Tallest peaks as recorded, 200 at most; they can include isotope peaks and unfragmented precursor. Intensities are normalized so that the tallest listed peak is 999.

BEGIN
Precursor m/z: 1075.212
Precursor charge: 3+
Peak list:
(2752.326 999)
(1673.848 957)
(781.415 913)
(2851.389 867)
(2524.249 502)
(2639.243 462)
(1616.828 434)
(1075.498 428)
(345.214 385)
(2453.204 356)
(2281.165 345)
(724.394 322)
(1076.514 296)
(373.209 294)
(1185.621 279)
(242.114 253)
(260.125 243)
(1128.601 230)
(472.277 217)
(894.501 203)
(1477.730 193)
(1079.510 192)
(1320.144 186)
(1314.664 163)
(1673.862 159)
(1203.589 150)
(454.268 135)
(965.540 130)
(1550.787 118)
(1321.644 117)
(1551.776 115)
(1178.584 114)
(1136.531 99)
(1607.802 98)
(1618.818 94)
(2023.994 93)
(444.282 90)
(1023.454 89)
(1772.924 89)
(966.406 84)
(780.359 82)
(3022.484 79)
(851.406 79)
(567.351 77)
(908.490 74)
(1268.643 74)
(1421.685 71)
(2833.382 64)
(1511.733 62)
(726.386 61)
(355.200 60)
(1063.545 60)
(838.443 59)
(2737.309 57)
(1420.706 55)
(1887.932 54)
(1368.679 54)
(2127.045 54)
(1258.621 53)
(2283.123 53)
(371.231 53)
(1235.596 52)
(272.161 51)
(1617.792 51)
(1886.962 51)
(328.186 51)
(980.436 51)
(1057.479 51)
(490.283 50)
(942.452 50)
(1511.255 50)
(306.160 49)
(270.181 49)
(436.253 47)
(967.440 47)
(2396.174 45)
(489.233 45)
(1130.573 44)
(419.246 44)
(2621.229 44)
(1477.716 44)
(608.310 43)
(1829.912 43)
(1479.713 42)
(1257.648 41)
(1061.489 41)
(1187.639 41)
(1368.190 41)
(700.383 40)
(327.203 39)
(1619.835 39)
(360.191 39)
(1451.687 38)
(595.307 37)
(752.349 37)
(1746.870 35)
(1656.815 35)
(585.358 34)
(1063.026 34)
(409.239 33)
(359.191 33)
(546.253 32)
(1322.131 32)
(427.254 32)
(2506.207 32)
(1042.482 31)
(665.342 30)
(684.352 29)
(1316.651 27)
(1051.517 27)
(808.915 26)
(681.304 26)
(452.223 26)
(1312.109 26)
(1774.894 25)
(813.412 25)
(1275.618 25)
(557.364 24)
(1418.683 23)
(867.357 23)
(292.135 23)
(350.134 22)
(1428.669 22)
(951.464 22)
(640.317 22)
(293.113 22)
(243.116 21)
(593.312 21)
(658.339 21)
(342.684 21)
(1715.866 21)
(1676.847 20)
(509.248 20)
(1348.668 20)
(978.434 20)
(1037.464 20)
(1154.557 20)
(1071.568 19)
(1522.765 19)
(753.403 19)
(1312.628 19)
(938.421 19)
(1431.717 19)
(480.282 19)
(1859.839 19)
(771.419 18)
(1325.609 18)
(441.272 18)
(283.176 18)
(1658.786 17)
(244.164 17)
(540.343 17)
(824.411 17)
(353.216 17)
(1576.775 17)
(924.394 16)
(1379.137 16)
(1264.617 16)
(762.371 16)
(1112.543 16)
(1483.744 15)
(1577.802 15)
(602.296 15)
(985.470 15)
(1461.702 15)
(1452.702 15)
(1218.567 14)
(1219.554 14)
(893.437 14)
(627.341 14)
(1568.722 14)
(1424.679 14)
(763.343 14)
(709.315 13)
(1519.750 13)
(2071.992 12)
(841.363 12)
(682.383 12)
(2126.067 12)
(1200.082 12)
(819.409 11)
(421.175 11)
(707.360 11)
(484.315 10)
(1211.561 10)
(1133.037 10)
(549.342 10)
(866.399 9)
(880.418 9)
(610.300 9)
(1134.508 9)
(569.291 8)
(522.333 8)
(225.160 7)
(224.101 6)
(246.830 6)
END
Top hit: TTGIVLDAGDGVTHNVPVYEGYALPH[+57.0215]AIMR
P(correct): 0.75
Close rivals: anything else (prob. 0.25)
Precursor neutral mass: 3222.614 Da
Identified fragments: 242.114 = b3-H2O; 243.116 = b3-H2O 13C; 260.125 = b3; 270.181 = internal GIV; 272.161 = internal TGI; 293.113 = internal YE; 306.160 = y2; 328.186 = internal VLD; 342.684 = y5^2; 345.214 = a4; 350.134 = internal YEG; 355.200 = b4-H2O; 360.191 = internal PVY; 371.231 = internal TGIV; 373.209 = b4; 419.246 = y3; 421.175 = internal EGYA; 441.272 = internal IVLD; 444.282 = a5; 452.223 = internal VTHN; 454.268 = b5-H2O; 472.277 = b5; 489.233 = internal PVYE; 490.283 = y4; 546.253 = internal PVYEG; 557.364 = a6; 567.351 = b6-H2O; 585.358 = b6; 593.312 = y10^2; 682.383 = b7-H2O; 684.352 = y5; 700.383 = b7; 753.403 = b8-H2O; 771.419 = b8; 781.415 = y6; 824.411 = b17^2; 894.501 = y7; 965.540 = y8; 1063.026 = y18^2; 1128.601 = y9; 1185.621 = y10; 1314.664 = y11; 1320.144 = y24^2; 1368.190 = y25-NH3^2; 1451.687 = b15; 1452.702 = b15 13C; 1477.730 = y12; 1511.255 = y28^2; 1550.787 = b16; 1576.775 = y13; 1656.815 = y14-NH3; 1673.848 = y14; 1746.870 = b18; 1772.924 = y15; 1886.962 = y16; 2023.994 = y17; 2281.165 = y20; 2396.174 = y21; 2453.204 = y22; 2506.207 = y23-H2O; 2524.249 = y23; 2621.229 = y24-H2O; 2639.243 = y24; 2752.326 = y25; 2833.382 = y26-H2O; 2851.389 = y26

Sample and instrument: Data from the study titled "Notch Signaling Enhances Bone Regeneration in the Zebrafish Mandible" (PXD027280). Species of origin: Danio rerio. The study asks how Notch signaling affects bone regeneration after mandibular injury in zebrafish, using pharmacological Notch inhibition and conditional transgenic Notch stimulation. Proteomics of the regenerating mandible tissue was used to examine how Notch shapes the metabolic landscape of the callus. Recorded for this sample: material: regenerating mandible tissue. The protease used was trypsin. Measured on Q Exactive HF. The software merged each recognised isotope cluster into one peak at charge 1.